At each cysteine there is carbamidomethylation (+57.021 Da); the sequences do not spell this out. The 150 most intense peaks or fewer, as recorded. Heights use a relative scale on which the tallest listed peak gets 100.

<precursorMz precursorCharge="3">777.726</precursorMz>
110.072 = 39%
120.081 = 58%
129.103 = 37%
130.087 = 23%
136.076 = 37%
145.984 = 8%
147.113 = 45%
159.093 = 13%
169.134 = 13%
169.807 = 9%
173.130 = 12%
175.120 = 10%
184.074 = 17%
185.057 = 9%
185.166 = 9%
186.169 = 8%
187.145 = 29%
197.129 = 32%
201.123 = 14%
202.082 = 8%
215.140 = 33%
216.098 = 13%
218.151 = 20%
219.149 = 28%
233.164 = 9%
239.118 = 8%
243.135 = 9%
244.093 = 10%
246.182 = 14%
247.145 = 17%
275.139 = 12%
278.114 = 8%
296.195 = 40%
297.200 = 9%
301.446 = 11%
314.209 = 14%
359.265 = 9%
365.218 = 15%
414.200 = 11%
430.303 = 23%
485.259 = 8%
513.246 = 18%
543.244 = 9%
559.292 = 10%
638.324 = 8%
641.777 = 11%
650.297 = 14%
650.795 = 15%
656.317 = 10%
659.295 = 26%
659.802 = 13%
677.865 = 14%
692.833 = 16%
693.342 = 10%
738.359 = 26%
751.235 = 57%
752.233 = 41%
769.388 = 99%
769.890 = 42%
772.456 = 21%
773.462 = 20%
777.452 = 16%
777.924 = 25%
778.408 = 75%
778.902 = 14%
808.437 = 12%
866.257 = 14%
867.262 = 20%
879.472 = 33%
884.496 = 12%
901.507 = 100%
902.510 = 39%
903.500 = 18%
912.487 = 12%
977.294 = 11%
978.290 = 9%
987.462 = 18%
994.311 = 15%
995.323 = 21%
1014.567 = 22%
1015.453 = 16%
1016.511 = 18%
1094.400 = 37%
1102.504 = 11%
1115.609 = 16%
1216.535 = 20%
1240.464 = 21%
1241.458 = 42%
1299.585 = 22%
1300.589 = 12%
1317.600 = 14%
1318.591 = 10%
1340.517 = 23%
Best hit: (fo)-VFTHPQYNSNTIENDIALVK
Assignment confidence: 45%
Competing matches: VFT(fo)HPQYNSNTIENDIALVK (confidence 20%)
Same sequence; the site is what is uncertain.
Precursor neutral mass: 2330.156 Da
Annotated peaks, taking the likeliest candidate:
110.072 immonium H
120.081 immonium F
129.103 y1-H2O
130.087 y1-NH3
136.076 immonium Y
147.113 y1
246.182 y2
247.145 a2
275.139 b2
359.265 y3
414.200 NDIA internal
430.303 y4
513.246 b4
543.244 b9-NH3 2+
650.297 b11-H2O 2+
650.795 b11-NH3 2+
659.295 b11 2+
659.802 b11 2+ M+1
738.359 b6
772.456 y7
773.462 y7 M+1
901.507 y8
902.510 y8 M+1
1014.567 y9
1015.453 b8
1102.504 b9
1216.535 b10
1299.585 b11-H2O
1300.589 b11-H2O M+1
1317.600 b11

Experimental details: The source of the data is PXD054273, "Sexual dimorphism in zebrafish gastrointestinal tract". Taxonomy: Danio rerio. Sample details: material: gastrointestinal tract. The peptides result from digestion with trypsin. Run on Q Exactive HF, fragmented with HCD.